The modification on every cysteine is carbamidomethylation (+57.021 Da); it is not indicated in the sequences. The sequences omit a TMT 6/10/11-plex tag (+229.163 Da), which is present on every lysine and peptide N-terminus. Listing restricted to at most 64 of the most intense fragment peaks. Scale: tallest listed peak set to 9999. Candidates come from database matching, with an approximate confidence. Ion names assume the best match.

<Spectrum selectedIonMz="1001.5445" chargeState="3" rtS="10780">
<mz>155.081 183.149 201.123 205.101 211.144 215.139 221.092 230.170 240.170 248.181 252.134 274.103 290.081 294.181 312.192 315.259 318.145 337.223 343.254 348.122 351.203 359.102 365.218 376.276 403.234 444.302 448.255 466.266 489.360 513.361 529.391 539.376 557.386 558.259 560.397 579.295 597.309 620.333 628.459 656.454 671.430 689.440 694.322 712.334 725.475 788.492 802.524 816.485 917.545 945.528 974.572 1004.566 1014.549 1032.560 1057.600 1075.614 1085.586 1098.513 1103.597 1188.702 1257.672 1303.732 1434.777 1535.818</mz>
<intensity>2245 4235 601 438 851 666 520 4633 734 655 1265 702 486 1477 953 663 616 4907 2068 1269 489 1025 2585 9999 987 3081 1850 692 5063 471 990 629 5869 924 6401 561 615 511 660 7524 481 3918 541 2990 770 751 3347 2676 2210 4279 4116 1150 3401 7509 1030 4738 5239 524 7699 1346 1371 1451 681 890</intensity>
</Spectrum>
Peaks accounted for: 155.081: internal PG, 183.149: internal PI-CO, 211.144: internal PI, 215.139: internal TL, 230.170: cleaved tag, 252.134: internal PGP, 274.103: internal TGD, 290.081: internal CE, 294.181: internal PIT-H2O, 312.192: internal PIT, 315.259: a1, 343.254: b1, 348.122: internal TMD, 365.218: internal PGPI, 376.276: y1, 444.302: b2, 466.266: internal PGPIT, 489.360: y2, 529.391: a3, 539.376: b3-H2O, 557.386: b3, 558.259: internal PITMD, 560.397: y3, 597.309: internal PGPITM, 628.459: a4, 656.454: b4, 671.430: y4-H2O, 689.440: y4, 788.492: a5, 802.524: y5, 816.485: b5, 917.545: y6, 945.528: b6, 974.572: y7, 1004.566: a7, 1014.549: b7-H2O, 1032.560: b7, 1057.600: y8-H2O, 1075.614: y8, 1085.586: b8-H2O, 1103.597: b8, 1188.702: y9, 1257.672: b10, 1303.732: y10, 1434.777: y11, 1535.818: y12
Peptide: LTLVCESAPGPITMDLTGDLEALK, probability 99%
Modifications: only the fixed ones; Molecular formula: C126[13C]8H226N28[15N]2O42S2; Calculated monoisotopic mass: 3001.6121 Da; Intensity explained: 87%; Protein: Rho GDP-dissociation inhibitor 2 (ARHGDIB, P52566); Position in protein: 72-95; Organism: Homo sapiens; Observed mass: 3001.612 Da

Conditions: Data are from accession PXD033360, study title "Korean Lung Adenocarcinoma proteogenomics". The biological source of the sample is Homo sapiens. Sample conditions: material: lung tissue; clinical group: never-smoker lung adenocarcinoma without EGFR or ALK alteration; extract: tryptic peptides, high-pH reversed-phase fraction, global proteome; fraction: 1. Peptides were generated by digestion with trypsin. Measured on Q Exactive (HCD).